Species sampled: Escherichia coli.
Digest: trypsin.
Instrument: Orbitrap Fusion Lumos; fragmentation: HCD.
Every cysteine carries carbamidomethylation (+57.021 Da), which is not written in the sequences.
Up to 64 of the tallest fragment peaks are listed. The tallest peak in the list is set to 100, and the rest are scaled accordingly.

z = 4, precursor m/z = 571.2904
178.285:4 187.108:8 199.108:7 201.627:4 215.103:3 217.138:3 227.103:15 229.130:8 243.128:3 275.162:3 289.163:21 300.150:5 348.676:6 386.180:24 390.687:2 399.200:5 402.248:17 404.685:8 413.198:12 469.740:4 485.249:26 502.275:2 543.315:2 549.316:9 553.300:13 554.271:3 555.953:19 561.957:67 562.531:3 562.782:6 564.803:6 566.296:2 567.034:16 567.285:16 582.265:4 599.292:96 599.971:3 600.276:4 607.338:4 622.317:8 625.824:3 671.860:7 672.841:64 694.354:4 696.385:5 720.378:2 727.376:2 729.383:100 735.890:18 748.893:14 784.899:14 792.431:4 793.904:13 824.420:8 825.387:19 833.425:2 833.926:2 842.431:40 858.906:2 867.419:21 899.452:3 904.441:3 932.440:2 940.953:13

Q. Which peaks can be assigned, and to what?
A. internal DV-28 187.108, internal PE-28 199.108, y4^2 201.627, internal DV 215.103, internal PE 227.103, b4^2 243.128, y5^2 275.162, y3 289.163, b5^2 300.150, b6^2 348.676, b3 386.180, y4 402.248, b7-17^2 404.685, b7^2 413.198, b8^2 469.740, b4 485.249, y5 549.316, y14^3 561.957, y9^2 564.803, p-17^4 567.034, p-17^4 isotope 567.285, b5-17 582.265, b5 599.292, y15^3 599.971, y10^2 622.317, y11^2 672.841, y6 696.385, y12-18^2 720.378, y12^2 729.383, y13-18^2 784.899, y13^2 793.904, b7 825.387, y14-18^2 833.425, y14-17^2 833.926, y14^2 842.431, b14-17^2 858.906, b14^2 867.419, y15^2 899.452, b15-17^2 932.440, b15^2 940.953

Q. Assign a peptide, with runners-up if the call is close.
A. RNDVNPEITDRFEFFIGGR, 0.99

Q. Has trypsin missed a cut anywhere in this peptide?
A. Total missed: 2 (after R1 and R11).

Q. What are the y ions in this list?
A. y3, y4, y5, y6, y9, y10, y11, y12, y13, y14 and y15.

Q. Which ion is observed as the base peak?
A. m/z 729.383 corresponds to y12^2, i.e. the last 12 residues (ITDRFEFFIGGR), charge 2+.